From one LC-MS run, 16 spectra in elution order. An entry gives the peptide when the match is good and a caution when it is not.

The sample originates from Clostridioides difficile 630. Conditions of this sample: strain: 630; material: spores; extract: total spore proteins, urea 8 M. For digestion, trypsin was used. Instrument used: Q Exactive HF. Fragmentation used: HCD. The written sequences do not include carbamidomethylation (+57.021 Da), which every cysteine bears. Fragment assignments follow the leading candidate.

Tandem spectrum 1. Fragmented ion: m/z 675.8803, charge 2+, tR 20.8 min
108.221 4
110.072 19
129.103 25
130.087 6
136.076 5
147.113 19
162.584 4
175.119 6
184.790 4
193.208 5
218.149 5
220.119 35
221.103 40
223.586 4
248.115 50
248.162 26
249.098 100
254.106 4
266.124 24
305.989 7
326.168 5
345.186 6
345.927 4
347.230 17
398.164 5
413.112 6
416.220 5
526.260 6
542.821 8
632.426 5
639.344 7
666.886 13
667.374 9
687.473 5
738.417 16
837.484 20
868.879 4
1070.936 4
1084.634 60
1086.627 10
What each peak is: y1 (147.113); y2 (248.162); y3 (347.230); y6 (687.473); y10 (1084.634); y10(2+) (542.821); b2 (266.124); y1-18 (129.103); y1-17 (130.087); b2-18 (248.115); b2-17 (249.098); int PNAD (398.164); int PNADK (526.260); int PNADKL (639.344); H immonium (110.072)
Candidates, best first:
- QHPNADKLVVTK selected as M+1 (confidence 0.85)
Calculated monoisotopic mass: 1348.7463 Da
Neutral mass: 1349.746 Da (M+1 peak)

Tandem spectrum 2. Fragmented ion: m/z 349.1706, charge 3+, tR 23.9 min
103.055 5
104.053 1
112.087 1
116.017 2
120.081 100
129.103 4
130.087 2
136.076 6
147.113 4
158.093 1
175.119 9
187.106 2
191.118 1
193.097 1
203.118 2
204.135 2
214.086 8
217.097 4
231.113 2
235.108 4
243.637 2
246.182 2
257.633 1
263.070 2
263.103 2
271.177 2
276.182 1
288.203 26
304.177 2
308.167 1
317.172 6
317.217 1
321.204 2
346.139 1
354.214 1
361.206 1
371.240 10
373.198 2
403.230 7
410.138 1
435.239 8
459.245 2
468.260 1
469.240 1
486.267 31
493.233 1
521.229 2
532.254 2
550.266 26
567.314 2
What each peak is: y1 (147.113); y2 (246.182); y3 (361.206); b2 (304.177); b4 (521.229); y1-18 (129.103); y1-17 (130.087); a2 (276.182); a4 (493.233); R-17 immonium (112.087); F immonium (120.081); Y immonium (136.076)
Candidates, best first:
- RFCGYDVK selected as M+1 (confidence 0.70)
Neutral mass: 1044.490 Da (M+1 peak)

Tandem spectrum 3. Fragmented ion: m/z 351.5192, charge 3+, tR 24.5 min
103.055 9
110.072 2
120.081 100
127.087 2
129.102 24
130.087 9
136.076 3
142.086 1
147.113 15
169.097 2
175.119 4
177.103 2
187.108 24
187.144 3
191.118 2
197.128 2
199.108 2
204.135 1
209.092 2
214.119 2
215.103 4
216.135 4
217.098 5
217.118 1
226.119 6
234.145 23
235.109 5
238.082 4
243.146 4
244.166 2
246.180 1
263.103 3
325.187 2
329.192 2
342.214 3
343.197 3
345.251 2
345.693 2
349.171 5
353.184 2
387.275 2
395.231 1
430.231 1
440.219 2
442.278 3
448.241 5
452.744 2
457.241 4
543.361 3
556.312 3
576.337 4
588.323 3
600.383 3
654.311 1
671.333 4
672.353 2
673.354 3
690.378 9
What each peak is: y1 (147.113); y2 (234.145); y3 (349.171); y4 (448.241); y5 (576.337); y6 (690.378); y6(2+) (345.693); y7(2+) (395.231); y8(2+) (452.744); b2 (263.103); y1-18 (129.102); y1-17 (130.087); y2-18 (216.135); y2-17 (217.118); y4-18 (430.231); y6-17 (673.354); a2 (235.109); int DV-28 (187.108); int VN (214.119); int DV (215.103); int NK (243.146); int VNK (342.214); int KVD (343.197); int DVNK (457.241); F immonium (120.081)
Candidates, best first:
- FDVNKVDSK selected as M+1 (confidence 0.99)
Calculated monoisotopic mass: 1050.5346 Da
Neutral mass: 1051.536 Da (M+1 peak)

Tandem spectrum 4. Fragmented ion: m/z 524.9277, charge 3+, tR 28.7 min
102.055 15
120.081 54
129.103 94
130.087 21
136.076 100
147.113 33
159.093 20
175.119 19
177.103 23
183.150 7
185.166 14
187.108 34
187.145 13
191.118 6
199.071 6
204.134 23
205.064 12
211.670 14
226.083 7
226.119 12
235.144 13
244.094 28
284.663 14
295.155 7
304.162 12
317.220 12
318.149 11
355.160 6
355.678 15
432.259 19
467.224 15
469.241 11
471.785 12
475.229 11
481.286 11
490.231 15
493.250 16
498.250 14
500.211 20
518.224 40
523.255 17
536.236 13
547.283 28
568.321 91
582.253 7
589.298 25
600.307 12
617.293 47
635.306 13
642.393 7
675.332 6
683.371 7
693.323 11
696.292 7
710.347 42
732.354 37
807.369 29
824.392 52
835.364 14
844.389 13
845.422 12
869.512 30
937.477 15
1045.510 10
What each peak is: y1 (147.113); y3 (432.259); y4 (547.283); y5 (710.347); y5(2+) (355.678); y6 (824.392); y7 (937.477); y7(2+) (469.241); y9(2+) (600.307); b4 (536.236); b5 (635.306); y1-18 (129.103); y1-17 (130.087); y5-17 (693.323); y6-17 (807.369); b3-18 (355.160); b4-18 (518.224); b5-18 (617.293); a1 (102.055); Y immonium (136.076)
Candidates, best first:
- EDKYVLNYDREK selected as M+1 (confidence 0.99)
Calculated monoisotopic mass: 1570.7627 Da
Neutral mass: 1571.761 Da (M+1 peak)

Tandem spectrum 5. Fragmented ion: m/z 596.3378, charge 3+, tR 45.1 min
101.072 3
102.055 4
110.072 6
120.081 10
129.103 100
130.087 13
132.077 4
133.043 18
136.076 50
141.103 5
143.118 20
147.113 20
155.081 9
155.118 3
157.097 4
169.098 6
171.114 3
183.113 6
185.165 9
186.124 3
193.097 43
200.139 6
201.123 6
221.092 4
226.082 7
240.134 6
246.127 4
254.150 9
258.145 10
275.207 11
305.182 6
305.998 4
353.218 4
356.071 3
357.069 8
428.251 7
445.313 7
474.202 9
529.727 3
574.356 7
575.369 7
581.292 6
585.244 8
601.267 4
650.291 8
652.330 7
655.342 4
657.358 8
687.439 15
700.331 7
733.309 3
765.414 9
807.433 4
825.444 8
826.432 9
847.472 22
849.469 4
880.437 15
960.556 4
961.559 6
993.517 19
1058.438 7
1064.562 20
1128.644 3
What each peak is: y1 (147.113); y2 (275.207); y4 (445.313); y5 (574.356); y6 (687.439); y7 (847.472); y8 (960.556); y10 (1128.644); b2 (171.114); b4 (428.251); b6 (657.358); b8 (825.444); y1-18 (129.103); y1-17 (130.087); b3-18(2+) (141.103); b8-18 (807.433); a2 (143.118); int CLEA (474.202); Q immonium (101.072); E immonium (102.055); C(cam) immonium (133.043); y8 isotope (961.559)
Candidates, best first:
- GIKEQTPAICLEAVKK selected as M+2 (confidence 0.99)
Calculated monoisotopic mass: 1783.9866 Da
Neutral mass: 1785.992 Da (M+2 peak)

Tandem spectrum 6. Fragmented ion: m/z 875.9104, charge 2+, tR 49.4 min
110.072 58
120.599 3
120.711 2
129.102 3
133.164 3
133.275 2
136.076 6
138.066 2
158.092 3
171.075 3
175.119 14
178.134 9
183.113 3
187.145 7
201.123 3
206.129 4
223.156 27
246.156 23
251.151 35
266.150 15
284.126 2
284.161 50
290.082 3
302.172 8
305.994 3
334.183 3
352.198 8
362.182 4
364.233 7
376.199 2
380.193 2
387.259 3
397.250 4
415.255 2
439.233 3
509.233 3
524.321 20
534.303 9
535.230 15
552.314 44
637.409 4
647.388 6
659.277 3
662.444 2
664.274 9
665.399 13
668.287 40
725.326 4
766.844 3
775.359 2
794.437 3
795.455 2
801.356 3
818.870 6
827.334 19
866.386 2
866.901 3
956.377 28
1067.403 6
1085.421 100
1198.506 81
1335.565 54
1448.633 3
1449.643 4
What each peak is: y1 (175.119); y2 (246.156); y4 (535.230); y5 (664.274); y6 (827.334); y7 (956.377); y8 (1085.421); y9 (1198.506); y10 (1335.565); y10(2+) (668.287); y11 (1448.633); y12(2+) (775.359); y13(2+) (818.870); b2 (201.123); b3 (302.172); b4 (415.255); b5 (552.314); b6 (665.399); b7 (794.437); y1-17 (158.092); y8-18 (1067.403); y10-18(2+) (659.277); y12-17(2+) (766.844); b2-18 (183.113); b3-18 (284.161); b4-18 (397.250); b5-18 (534.303); b6-18 (647.388); a4 (387.259); a5 (524.321); p-17(2+) (866.901); int IH-28 (223.156); int IH (251.151); int EC (290.082); int TIH (352.198); int HIE-18 (362.182); int IHI (364.233); int HIE (380.193); int STIH (439.233); int HIEE (509.233); H immonium (110.072); Y immonium (136.076); y11 isotope (1449.643)
Candidates, best first:
- LSTIHIEEYECEAR selected as M+1 (confidence 0.99)
Calculated monoisotopic mass: 1748.8039 Da
Neutral mass: 1749.806 Da (M+1 peak)

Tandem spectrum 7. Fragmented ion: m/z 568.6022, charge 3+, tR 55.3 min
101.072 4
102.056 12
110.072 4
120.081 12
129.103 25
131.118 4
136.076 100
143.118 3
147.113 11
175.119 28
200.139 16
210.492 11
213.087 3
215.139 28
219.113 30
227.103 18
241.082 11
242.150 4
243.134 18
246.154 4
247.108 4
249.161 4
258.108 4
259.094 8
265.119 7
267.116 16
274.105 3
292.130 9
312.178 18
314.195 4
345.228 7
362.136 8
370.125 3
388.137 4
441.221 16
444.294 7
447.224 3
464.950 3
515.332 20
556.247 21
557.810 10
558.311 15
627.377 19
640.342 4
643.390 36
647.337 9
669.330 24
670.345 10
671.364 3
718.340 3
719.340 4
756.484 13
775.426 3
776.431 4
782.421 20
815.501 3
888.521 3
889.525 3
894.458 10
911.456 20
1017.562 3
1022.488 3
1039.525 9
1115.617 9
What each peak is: y1 (175.119); y2 (312.178); y3 (441.221); y4 (556.247); y5 (669.330); y6 (782.421); y7 (911.456); y8 (1039.525); b2 (243.134); y7-18(2+) (447.224); y8-17 (1022.488); a2 (215.139); int EE-18 (241.082); int QE (258.108); int EE (259.094); int YQ (292.130); int EEE-18 (370.125); int EEE (388.137); Q immonium (101.072); E immonium (102.056); H immonium (110.072); Y immonium (136.076)
Candidates, best first:
- IEEEYQELLDEHR selected as M+1 (confidence 0.99)
Calculated monoisotopic mass: 1701.7846 Da
Neutral mass: 1702.785 Da (M+1 peak)

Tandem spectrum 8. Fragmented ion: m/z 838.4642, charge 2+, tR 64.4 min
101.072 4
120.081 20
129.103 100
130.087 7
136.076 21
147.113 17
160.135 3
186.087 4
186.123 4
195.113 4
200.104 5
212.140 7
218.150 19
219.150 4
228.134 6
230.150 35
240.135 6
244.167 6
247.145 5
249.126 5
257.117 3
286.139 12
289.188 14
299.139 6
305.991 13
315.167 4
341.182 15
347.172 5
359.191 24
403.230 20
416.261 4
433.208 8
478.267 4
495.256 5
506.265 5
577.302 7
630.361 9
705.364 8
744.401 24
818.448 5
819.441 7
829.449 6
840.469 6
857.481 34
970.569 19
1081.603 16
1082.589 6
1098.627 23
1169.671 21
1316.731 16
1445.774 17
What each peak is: y1 (147.113); y2 (218.150); y3 (289.188); y4 (403.230); y6 (630.361); y7 (744.401); y8 (857.481); y9 (970.569); y10 (1098.627); y11 (1169.671); y12 (1316.731); y13 (1445.774); b2 (230.150); b3 (359.191); b4 (506.265); b5 (577.302); b6 (705.364); b7 (818.448); y1-18 (129.103); y1-17 (130.087); y8-17 (840.469); y10-17 (1081.603); b2-18 (212.140); b3-18 (341.182); a4 (478.267); p-17(2+) (829.449); int NA (186.087); int AQ (200.104); int LN (228.134); int FAQ (347.172); Q immonium (101.072); F immonium (120.081)
Candidates, best first:
- TKEFAQILNNINAAK selected as M+1 (confidence 0.99)
Calculated monoisotopic mass: 1673.9101 Da
Neutral mass: 1674.914 Da (M+1 peak)

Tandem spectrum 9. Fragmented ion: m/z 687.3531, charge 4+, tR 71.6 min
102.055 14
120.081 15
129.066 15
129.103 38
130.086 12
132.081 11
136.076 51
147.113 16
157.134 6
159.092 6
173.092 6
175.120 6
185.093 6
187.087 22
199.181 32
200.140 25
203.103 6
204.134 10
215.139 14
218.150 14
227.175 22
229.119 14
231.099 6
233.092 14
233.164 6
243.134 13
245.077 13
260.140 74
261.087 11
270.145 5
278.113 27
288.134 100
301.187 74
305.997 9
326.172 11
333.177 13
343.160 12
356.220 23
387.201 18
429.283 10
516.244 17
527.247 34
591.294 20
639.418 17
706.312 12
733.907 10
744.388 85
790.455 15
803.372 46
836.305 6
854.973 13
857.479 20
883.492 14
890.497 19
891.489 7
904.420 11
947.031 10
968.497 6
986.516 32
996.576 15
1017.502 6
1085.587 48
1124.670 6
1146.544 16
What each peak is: y1 (147.113); y2 (204.134); y3 (301.187); y4 (429.283); y6 (639.418); y8 (883.492); y9 (996.576); y10 (1124.670); y13(2+) (733.907); y14(2+) (790.455); y15(2+) (854.973); y16(2+) (890.497); y17(2+) (947.031); b2 (278.113); y1-18 (129.103); y1-17 (130.086); b2-17 (261.087); int LND (343.160); E immonium (102.055); Y immonium (136.076)
Candidates, best first:
- YNTTEN[Deamidated]EIAELNDIKLDEPIKPGK selected as M+1 (confidence 0.65)
- YNTTENEIAELNDIKLDEPIKPGK selected as M+2 (confidence 0.20)
The 1 Da shift has two readings: isotope or deamidation.
Neutral mass: 2745.383 Da (M+1 peak)

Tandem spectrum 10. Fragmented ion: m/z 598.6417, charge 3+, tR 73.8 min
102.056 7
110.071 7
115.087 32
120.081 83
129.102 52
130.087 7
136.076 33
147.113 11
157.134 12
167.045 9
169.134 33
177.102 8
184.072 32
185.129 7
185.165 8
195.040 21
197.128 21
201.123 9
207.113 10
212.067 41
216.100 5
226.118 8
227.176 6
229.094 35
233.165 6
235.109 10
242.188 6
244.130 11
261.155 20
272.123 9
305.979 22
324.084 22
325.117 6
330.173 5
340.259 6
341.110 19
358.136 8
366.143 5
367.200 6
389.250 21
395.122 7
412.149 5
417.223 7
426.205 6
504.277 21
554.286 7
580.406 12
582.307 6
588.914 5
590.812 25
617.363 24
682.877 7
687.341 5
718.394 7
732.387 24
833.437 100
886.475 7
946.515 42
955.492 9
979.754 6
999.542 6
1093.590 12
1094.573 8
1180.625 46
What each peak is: y1 (147.113); y2 (261.155); y3 (389.250); y4 (504.277); y5 (617.363); y6 (732.387); y7 (833.437); y7(2+) (417.223); y8 (946.515); y9 (1093.590); y10 (1180.625); y10(2+) (590.812); y12(2+) (682.877); y13(2+) (718.394); b2 (229.094); b3 (358.136); y1-18 (129.102); y1-17 (130.087); y2-17 (244.130); y10-17(2+) (582.307); b2-17 (212.067); b3-17 (341.110); b4-17 (412.149); int AI-28 (157.134); int AI (185.129); int IS (201.123); int SF-28 (207.113); int SF (235.109); int EAA (272.123); E immonium (102.056); F immonium (120.081)
Candidates, best first:
- NNEAAISFITDLDKNK selected as M+1 (confidence 0.99)
Calculated monoisotopic mass: 1791.9003 Da
Neutral mass: 1792.903 Da (M+1 peak)

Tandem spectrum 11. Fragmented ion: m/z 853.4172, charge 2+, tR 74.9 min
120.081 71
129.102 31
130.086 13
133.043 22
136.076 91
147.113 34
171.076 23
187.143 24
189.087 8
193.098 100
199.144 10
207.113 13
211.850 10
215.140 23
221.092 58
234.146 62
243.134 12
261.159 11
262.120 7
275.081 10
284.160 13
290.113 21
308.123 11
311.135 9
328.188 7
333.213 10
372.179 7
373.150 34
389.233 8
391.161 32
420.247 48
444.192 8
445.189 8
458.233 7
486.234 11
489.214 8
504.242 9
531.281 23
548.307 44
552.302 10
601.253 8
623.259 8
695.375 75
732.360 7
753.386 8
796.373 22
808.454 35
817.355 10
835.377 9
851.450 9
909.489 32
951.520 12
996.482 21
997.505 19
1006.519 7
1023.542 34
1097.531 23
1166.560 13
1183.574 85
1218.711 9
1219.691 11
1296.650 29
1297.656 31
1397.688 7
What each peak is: y1 (147.113); y2 (234.146); y3 (333.213); y4 (420.247); y5 (548.307); y6 (695.375); y7 (808.454); y8 (909.489); y9 (1023.542); y10 (1183.574); y11 (1296.650); y12 (1397.688); b2 (221.092); b3 (308.123); y1-18 (129.102); y1-17 (130.086); y5-17 (531.281); y9-17 (1006.519); y10-17 (1166.560); b3-18 (290.113); b4-18 (391.161); b5-18 (504.242); a2 (193.098); int ST-18 (171.076); int TL-28 (187.143); int ST (189.087); int TL (215.140); int LF (261.159); int CN (275.081); int TLCN (489.214); F immonium (120.081); C(cam) immonium (133.043); Y immonium (136.076); y11 isotope (1297.656)
Candidates, best first:
- GYSTLCNTLFQSVSK selected as M+1 (confidence 0.99)
Calculated monoisotopic mass: 1703.8189 Da
Neutral mass: 1704.820 Da (M+1 peak)

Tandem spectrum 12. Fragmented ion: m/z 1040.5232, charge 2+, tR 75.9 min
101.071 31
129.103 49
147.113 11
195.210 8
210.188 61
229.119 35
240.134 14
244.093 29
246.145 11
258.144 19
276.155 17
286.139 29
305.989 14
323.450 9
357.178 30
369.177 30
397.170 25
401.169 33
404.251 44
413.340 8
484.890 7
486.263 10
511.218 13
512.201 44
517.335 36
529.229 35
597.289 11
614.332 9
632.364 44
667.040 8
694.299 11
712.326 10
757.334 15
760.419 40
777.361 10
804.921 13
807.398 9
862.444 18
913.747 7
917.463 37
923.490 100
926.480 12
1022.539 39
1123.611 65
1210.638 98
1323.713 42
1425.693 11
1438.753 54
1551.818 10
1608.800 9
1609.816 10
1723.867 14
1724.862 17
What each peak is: y1 (147.113); y2 (276.155); y3 (404.251); y4 (517.335); y5 (632.364); y6 (760.419); y7 (923.490); y8 (1022.539); y9 (1123.611); y10 (1210.638); y11 (1323.713); y12 (1438.753); y13 (1551.818); y14(2+) (804.921); y15 (1723.867); y15(2+) (862.444); y16(2+) (926.480); b2 (229.119); b3 (357.178); b5 (529.229); b7 (757.334); y1-18 (129.103); y2-18 (258.144); y16-18(2+) (917.463); b5-18 (511.218); b5-17 (512.201); int DQ (244.093); int N[Deamidated]GI (286.139); int N[Deamidated]GID (401.169); Q immonium (101.071); y15 isotope (1724.862)
Candidates, best first:
- IDQN[Deamidated]GIDLSTVYQDIKEK (confidence 0.95)
Calculated monoisotopic mass: 2079.0372 Da
Neutral mass: 2079.032 Da

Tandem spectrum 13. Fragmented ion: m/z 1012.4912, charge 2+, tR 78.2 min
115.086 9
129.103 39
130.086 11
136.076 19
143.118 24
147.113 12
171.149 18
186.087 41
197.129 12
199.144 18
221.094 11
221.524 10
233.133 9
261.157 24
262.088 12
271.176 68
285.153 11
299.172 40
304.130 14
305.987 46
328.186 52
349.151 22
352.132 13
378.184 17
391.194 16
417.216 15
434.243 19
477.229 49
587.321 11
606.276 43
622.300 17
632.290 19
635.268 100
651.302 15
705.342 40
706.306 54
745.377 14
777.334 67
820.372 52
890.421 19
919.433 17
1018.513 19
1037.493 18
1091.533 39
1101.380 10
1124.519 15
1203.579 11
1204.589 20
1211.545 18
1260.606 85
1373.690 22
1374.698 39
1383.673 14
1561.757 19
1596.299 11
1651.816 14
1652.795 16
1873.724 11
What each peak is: y1 (147.113); y2 (261.157); y4 (477.229); y5 (606.276); y6 (705.342); y7 (820.372); y8 (919.433); y9 (1018.513); y11 (1203.579); y12 (1260.606); y13 (1373.690); y15 (1561.757); b3 (186.087); b4 (299.172); y1-18 (129.103); y1-17 (130.086); y12-17(2+) (622.300); b7-18 (632.290); b8-18 (745.377); a4 (271.176); int YGM (352.132); Y immonium (136.076); y11 isotope (1204.589); y13 isotope (1374.698)
Candidates, best first:
- GAGIYGMIGGQVVDVESENK selected as M+1 (confidence 0.99)
Calculated monoisotopic mass: 2021.9728 Da
Neutral mass: 2022.968 Da (M+1 peak)

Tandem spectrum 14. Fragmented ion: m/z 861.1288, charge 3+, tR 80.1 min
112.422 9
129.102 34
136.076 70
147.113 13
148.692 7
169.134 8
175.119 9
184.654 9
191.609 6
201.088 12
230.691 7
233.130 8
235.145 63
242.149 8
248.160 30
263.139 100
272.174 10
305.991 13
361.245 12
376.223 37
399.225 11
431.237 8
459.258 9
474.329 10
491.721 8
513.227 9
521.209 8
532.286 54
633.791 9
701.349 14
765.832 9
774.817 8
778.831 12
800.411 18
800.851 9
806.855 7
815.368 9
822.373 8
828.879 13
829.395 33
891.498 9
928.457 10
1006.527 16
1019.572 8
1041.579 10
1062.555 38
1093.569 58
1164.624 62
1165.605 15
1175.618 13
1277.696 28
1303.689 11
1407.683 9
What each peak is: y1 (147.113); y2 (248.160); y3 (361.245); y4 (474.329); y9 (1006.527); y10 (1093.569); y11 (1164.624); y12 (1277.696); b2 (263.139); b3 (376.223); b10 (1062.555); b11 (1175.618); b12 (1303.689); y1-18 (129.102); a2 (235.145); int IQ (242.149); Y immonium (136.076)
Candidates, best first:
- VYIVTGDKDAIQLASDNTTTLITK selected as M+1 (confidence 0.99)
Calculated monoisotopic mass: 2579.3694 Da
Neutral mass: 2580.365 Da (M+1 peak)

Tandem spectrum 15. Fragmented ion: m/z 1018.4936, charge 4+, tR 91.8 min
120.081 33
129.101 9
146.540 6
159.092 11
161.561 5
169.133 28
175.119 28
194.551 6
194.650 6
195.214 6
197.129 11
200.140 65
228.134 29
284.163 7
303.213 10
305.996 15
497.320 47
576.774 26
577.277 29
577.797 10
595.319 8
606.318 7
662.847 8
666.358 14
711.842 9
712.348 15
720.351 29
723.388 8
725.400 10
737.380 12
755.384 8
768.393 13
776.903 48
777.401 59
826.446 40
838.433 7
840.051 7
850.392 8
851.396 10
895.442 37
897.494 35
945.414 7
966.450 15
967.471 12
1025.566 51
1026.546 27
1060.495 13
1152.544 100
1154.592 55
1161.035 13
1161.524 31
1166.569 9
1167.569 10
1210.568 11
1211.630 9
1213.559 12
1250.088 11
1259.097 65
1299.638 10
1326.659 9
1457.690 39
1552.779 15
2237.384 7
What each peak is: y1 (175.119); y2 (303.213); y4 (595.319); y5 (666.358); y6 (737.380); y7 (838.433); y10 (1152.544); y10(2+) (576.774); y11 (1299.638); y13 (1457.690); y15(2+) (851.396); y21(2+) (1161.035); y22(2+) (1210.568); y23(2+) (1259.097); b2 (228.134); b4 (497.320); b6 (725.400); b7 (826.446); b8 (897.494); b9 (1025.566); b10 (1154.592); b10(2+) (577.797); b11 (1211.630); b11(2+) (606.318); b13(2+) (720.351); b14 (1552.779); b14(2+) (776.903); y23-18(2+) (1250.088); b13-17(2+) (711.842); b14-17(2+) (768.393); b25-17(2+) (1326.659); a2 (200.140); int PV-28 (169.133); int PV (197.129); F immonium (120.081); y10(2+) isotope (577.277); b13-17(2+) isotope (712.348); b14(2+) isotope (777.401)
Candidates, best first:
- NILRPMTAQEGNNLPVSTFNGIEDGTFPCGTAAYEKR selected as M+2 (confidence 0.90)
- NILRPMTAQEGNNLPVSTFN[Deamidated]GIEDGTFPCGTAAYEKR selected as M+1 (confidence 0.10)
The 1 Da shift has two readings: isotope or deamidation.
Calculated monoisotopic mass: 4067.9469 Da
Neutral mass: 4069.945 Da (M+2 peak)

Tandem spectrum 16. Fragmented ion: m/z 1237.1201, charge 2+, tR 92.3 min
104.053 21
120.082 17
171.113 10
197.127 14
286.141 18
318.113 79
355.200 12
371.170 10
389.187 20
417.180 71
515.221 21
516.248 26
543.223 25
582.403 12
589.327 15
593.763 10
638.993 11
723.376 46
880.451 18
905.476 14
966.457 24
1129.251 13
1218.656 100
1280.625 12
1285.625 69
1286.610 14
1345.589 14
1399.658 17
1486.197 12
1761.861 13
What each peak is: y6 (589.327); y9 (880.451); y13 (1218.656); b3 (318.113); b4 (417.180); b5 (516.248); a4 (389.187); int IG (171.113); int VP (197.127); int PDSGW (543.223); M immonium (104.053)
Candidates, best first:
- ADMVVPVPDSGWPGAIGYANASGLK selected as M+1 (confidence 0.90)
Calculated monoisotopic mass: 2471.2155 Da
Neutral mass: 2472.226 Da (M+1 peak)